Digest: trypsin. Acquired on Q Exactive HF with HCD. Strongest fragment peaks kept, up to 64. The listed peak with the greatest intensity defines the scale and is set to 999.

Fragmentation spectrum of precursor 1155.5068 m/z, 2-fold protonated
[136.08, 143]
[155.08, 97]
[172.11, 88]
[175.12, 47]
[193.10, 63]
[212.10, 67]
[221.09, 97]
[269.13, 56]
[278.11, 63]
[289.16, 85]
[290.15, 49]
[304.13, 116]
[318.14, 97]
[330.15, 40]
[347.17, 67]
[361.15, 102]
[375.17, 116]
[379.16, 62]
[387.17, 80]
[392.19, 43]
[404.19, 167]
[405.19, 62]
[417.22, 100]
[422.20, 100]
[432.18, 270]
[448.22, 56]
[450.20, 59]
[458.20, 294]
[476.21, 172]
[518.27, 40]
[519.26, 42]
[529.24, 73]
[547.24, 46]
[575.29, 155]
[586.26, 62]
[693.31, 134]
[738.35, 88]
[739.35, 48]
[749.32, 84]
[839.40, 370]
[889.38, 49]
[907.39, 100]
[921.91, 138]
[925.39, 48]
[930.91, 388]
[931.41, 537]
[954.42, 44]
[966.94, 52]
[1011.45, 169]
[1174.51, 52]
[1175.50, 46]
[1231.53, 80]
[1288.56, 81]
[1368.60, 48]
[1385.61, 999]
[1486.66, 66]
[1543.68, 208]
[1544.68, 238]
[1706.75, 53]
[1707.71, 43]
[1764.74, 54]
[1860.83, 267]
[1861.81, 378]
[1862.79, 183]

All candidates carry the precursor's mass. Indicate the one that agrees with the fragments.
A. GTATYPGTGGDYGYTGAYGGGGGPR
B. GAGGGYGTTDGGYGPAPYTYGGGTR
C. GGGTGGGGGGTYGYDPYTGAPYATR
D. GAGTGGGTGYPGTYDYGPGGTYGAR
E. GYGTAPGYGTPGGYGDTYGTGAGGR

The answer is E, GYGTAPGYGTPGGYGDTYGTGAGGR. How many b and y ions match? 1 for A, 1 for B, 3 for C, 2 for D and 22 for E.

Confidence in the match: very high, 99%
Ion assignments:
* 136.08 = immonium Y
* 155.08 = internal-PG
* 175.12 = y1
* 193.10 = a2
* 212.10 = internal-PGG
* 221.09 = b2
* 278.11 = b3
* 289.16 = y3
* 318.14 = internal-PGY
* 361.15 = b4-H2O
* 375.17 = internal-PGYG
* 379.16 = b4
* 417.22 = y5
* 422.20 = a5
* 432.18 = b5-H2O
* 450.20 = b5
* 476.21 = internal-PGYGT
* 518.27 = y6
* 529.24 = b6-H2O
* 575.29 = y7
* 586.26 = b7-H2O
* 693.31 = y15^2
* 738.35 = y8
* 749.32 = b8-H2O
* 839.40 = y9
* 907.39 = b10-H2O
* 921.91 = y20-H2O^2
* 930.91 = y20^2
* 931.41 = y20^2 M+1
* 1011.45 = y11
* 1174.51 = y12
* 1231.53 = y13
* 1288.56 = y14
* 1385.61 = y15
* 1486.66 = y16
* 1543.68 = y17
* 1544.68 = y17 M+1
* 1706.75 = y18
* 1860.83 = y20